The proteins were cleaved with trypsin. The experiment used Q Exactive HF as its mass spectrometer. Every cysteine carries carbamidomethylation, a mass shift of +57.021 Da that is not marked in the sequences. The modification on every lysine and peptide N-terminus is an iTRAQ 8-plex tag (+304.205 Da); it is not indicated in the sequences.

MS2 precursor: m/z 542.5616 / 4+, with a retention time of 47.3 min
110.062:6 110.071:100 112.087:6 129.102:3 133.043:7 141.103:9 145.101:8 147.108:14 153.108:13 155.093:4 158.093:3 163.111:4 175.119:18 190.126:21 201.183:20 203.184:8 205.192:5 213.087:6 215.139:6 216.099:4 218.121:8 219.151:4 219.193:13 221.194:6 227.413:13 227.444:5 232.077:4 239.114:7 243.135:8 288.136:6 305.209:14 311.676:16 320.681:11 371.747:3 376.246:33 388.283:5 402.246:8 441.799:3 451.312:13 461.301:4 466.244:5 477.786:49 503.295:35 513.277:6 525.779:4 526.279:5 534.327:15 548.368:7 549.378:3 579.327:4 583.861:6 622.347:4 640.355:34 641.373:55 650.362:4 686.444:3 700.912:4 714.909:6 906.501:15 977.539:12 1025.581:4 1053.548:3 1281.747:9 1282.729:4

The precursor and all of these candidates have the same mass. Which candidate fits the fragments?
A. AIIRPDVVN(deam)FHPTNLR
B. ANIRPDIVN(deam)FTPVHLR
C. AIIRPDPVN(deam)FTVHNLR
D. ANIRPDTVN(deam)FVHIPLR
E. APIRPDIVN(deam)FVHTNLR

E. In terms of matched b and y ions, the counts are 4 for A, 2 for B, 8 for C, 2 for D and 13 for E.

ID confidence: 99%
Fragment matches: 175.119 (y1 +R); 402.246 (y3 +NL); 503.295 (y4 +T); 640.355 (y5 +H); 320.681 (y5(2+)); 376.246 (b1 +A); 371.747 (b4(2+) +PIR); 477.786 (b6(2+) +PD); 534.327 (b7(2+) +I); 583.861 (b8(2+) +V); 1281.747 (b9 +N(deam)); 641.373 (b9(2+)); 714.909 (b10(2+) +F); 158.093 (y1-NH3); 622.347 (y5-H2O); 311.676 (y5-H2O(2+)); 213.087 (int PD); 216.099 (int TN); 239.114 (int HT); 579.327 (int PIRPD); 110.071 (imm(H)); 112.087 (imm(R-NH3)); 305.209 (intact tag)